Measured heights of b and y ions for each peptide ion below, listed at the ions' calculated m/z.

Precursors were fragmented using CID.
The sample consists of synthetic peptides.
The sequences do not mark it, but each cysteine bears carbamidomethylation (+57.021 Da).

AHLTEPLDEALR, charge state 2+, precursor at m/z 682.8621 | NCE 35
(813.446, 100) y7
(1043.537, 84) y9
(1156.621, 74) y10
(552.278, 38) b5
(322.187, 33) b3
(942.489, 28) y8
(209.103, 19) b2
(647.344, 15) y11^2+
(488.283, 14) y4
(877.441, 10) b8
(423.235, 8) b4
(359.240, 3) y3
(603.310, 3) y5
(1006.484, 3) b9
(1190.605, 3) b11
(716.394, 2) y6
(762.414, 1) b7
(1077.521, 1) b10

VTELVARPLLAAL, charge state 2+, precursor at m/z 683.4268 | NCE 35
(617.880, 100) b12^2+
(582.361, 51) b11^2+
(769.457, 29) b7
(597.397, 23) y6
(583.369, 13) y11^2+
(1092.678, 13) b10
(1163.715, 12) b11
(824.535, 11) y8
(753.498, 8) y7
(542.318, 6) b5
(546.842, 5) b10^2+
(613.356, 5) b6
(923.604, 5) y9
(274.176, 4) y3
(979.594, 4) b9
(443.250, 3) b4
(387.260, 2) y4
(412.771, 2) y8^2+
(490.300, 2) b9^2+
(518.847, 2) y10^2+
(1036.688, 2) y10
(1165.730, 2) y11
(1234.752, 2) b12
(203.139, 1) y2
(330.166, 1) b3

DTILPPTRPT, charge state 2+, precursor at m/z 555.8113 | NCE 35
(668.373, 100) y6
(443.250, 52) b4
(330.166, 22) b3
(334.690, 10) y6^2+
(781.457, 10) y7
(496.282, 7) b9^2+
(217.118, 4) y2
(391.232, 3) y7^2+
(447.756, 3) b8^2+
(894.504, 3) b8
(540.303, 2) b5
(571.320, 2) y5

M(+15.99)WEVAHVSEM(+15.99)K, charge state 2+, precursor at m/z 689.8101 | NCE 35
(817.387, 100) y7
(746.350, 67) y6
(916.456, 67) y8
(1045.498, 67) y9
(463.165, 58) b3
(510.223, 58) y4
(869.397, 58) b7
(1085.472, 42) b9
(294.148, 33) y2
(334.122, 33) b2
(562.233, 33) b4
(609.291, 33) y5
(633.270, 33) b5
(616.757, 25) b10^2+
(770.329, 25) b6
(523.253, 17) y9^2+
(956.429, 17) b8
(1232.507, 17) b10
(543.240, 8) b9^2+

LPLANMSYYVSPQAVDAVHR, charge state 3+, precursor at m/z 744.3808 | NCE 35
(496.767, 100) y9^2+
(597.310, 42) y5
(992.527, 40) y9
(767.416, 39) y7
(696.379, 38) y6
(540.283, 32) y10^2+
(1239.608, 27) b11
(1053.507, 24) b9
(482.283, 21) y4
(918.939, 21) y16^2+
(1152.576, 21) b10
(796.397, 19) y14^2+
(1010.999, 19) y18^2+
(954.457, 18) y17^2+
(890.444, 17) b8
(727.381, 16) b7
(861.917, 13) y15^2+
(671.349, 11) y12^2+
(1079.559, 8) y10
(312.178, 7) y2
(411.246, 7) y3
(509.308, 5) b5
(640.349, 5) b6
(895.474, 5) y8
(384.212, 4) y7^2+
(1059.526, 4) y19^2+
(324.228, 3) b3
(348.693, 3) y6^2+
(395.265, 3) b4
(448.241, 3) y8^2+
(589.817, 3) y11^2+
(299.159, 2) y5^2+
(1178.628, 2) y11
(752.881, 1) y13^2+
(1029.012, 1) b19^2+

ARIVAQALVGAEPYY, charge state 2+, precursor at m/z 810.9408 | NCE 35
(1179.684, 100) b12
(922.583, 81) b9
(442.197, 65) y3
(1050.642, 42) b11
(699.298, 30) y6
(823.515, 20) b8
(571.240, 17) y4
(345.145, 12) y2
(639.394, 8) b6
(710.431, 7) b7
(720.404, 7) b14^2+
(798.367, 7) y7
(1181.584, 7) y11
(979.605, 6) b10
(911.451, 5) y8
(982.488, 5) y9
(440.298, 4) b4
(511.335, 3) b5
(590.346, 2) b12^2+
(1110.547, 2) y10
(525.825, 1) b11^2+
(638.872, 1) b13^2+
(642.277, 1) y5

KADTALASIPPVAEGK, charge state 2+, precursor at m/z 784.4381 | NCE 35
(697.388, 100) y7
(871.488, 49) b9
(897.504, 27) y9
(968.541, 26) y10
(671.372, 16) b7
(600.335, 14) y6
(1081.625, 13) y11
(810.472, 10) y8
(758.404, 9) b8
(1364.742, 6) b14
(315.166, 5) b3
(1152.662, 5) y12
(1164.662, 5) b12
(1253.710, 5) y13
(404.214, 4) y4
(487.251, 4) b5
(582.835, 4) b12^2+
(1235.699, 4) b13
(1439.774, 3) y15
(1368.737, 2) y14
(1421.763, 2) b15
(333.177, 1) y3
(720.391, 1) y15^2+

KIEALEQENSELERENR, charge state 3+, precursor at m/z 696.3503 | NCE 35
(923.432, 100) y15^2+
(979.974, 78) y16^2+
(858.911, 36) y14^2+
(823.392, 24) y13^2+
(766.850, 20) y12^2+
(899.945, 10) b15^2+
(684.393, 8) b6
(573.779, 6) y9^2+
(289.162, 5) y2
(555.350, 4) b5
(574.306, 4) y4
(638.300, 4) y10^2+
(242.186, 2) b2
(287.656, 2) y4^2+
(371.229, 2) b3
(408.720, 2) y6^2+
(636.309, 2) b11^2+
(702.329, 2) y11^2+
(941.494, 2) b8
(956.966, 2) b16^2+

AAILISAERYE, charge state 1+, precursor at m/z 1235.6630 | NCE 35
(925.547, 100) b9
(1088.610, 58) b10
(467.225, 29) y3
(754.337, 12) y6
(867.421, 9) y7
(980.505, 9) y8
(1093.589, 7) y9
(667.305, 6) y5
(369.250, 5) b4
(569.366, 5) b6
(769.445, 4) b8
(1164.626, 4) y10
(482.334, 3) b5
(596.267, 2) y4
(640.403, 2) b7

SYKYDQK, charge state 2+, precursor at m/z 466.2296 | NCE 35
(657.288, 100) b5
(275.171, 31) y2
(681.357, 22) y5
(553.262, 19) y4
(341.182, 8) y5^2+
(785.346, 5) b6
(251.103, 4) b2
(390.198, 3) y3
(422.714, 3) y6^2+
(379.198, 2) b3
(542.261, 2) b4
(147.113, 1) y1

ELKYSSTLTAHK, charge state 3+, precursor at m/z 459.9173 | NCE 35
(569.341, 100) y5
(456.257, 75) y4
(285.174, 50) y5^2+
(355.209, 45) y3
(616.320, 45) b11^2+
(284.172, 30) y2
(335.698, 30) y6^2+
(504.261, 30) y9^2+
(568.309, 30) y10^2+
(228.632, 25) y4^2+
(379.214, 20) y7^2+
(670.388, 20) y6
(624.851, 15) y11^2+
(147.113, 10) y1
(422.730, 10) y8^2+
(267.650, 5) b4^2+
(757.420, 5) y7